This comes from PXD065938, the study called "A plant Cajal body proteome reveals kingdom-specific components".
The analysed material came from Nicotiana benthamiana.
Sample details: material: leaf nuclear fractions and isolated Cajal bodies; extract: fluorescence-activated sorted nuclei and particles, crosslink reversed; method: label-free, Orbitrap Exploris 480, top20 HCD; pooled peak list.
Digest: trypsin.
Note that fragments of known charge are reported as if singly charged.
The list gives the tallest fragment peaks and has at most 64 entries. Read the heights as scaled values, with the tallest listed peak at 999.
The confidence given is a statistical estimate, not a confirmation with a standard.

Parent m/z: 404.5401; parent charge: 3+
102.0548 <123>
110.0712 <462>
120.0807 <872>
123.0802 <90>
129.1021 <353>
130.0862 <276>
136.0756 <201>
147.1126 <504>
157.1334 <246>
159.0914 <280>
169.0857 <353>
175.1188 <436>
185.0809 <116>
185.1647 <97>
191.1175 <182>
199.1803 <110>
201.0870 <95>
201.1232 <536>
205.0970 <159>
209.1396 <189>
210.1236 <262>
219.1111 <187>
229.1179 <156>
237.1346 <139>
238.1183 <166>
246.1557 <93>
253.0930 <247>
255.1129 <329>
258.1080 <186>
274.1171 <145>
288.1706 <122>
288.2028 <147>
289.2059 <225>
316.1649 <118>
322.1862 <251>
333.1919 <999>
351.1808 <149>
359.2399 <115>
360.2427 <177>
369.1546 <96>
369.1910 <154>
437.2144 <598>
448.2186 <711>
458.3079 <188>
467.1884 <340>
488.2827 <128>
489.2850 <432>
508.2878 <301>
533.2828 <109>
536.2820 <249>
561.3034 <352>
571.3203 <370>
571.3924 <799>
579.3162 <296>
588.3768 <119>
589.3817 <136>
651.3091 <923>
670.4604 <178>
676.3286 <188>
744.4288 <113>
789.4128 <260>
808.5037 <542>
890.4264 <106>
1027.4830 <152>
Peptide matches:
  ALHDVDIDWK (0.99)
Theoretical neutral mass: 1210.5982 Da
Mass error: +0.2 ppm
Explained intensity: 43%
Order not fixed by the main ion series: A1-L2
Annotated peaks: 110.0712 is imm. H | 129.1021 is y1-H2O+ | 130.0862 is y1-NH3+ | 147.1126 is y1+ | 157.1334 is a2+ | 159.0914 is imm. W | 219.1111 is b4++ | 316.1649 is y2-NH3+ | 322.1862 is b3+ | 333.1919 is y2+ | 437.2144 is b4+ | 448.2186 is y3+ | 467.1884 is int(HDVD) | 508.2878 is a5+ | 536.2820 is b5+ | 561.3034 is y4+ | 651.3091 is b6+ | 676.3286 is y5+ | 890.4264 is y7+ | 1027.4830 is y8+